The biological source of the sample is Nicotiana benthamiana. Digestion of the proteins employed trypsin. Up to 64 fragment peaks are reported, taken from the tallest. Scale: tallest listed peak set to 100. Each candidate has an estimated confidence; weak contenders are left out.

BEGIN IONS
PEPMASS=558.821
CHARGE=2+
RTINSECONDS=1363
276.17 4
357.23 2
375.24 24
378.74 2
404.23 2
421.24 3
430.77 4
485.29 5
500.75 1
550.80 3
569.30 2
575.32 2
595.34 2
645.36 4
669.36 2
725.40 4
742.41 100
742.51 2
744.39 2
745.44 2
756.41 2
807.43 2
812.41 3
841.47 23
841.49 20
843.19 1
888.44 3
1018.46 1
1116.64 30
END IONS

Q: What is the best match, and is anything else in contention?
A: FKVPIEVER [high, 99%]

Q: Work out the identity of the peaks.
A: b2 (276.17), b3-H2O (357.23), b3 (375.24), y7²⁺ (421.24), y8²⁺ (485.29), y5 (645.36), y6 (742.41), y7 (841.47), prec (1116.64)

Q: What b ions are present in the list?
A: b2 and b3.

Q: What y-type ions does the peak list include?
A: y5, y6, y7 and y8.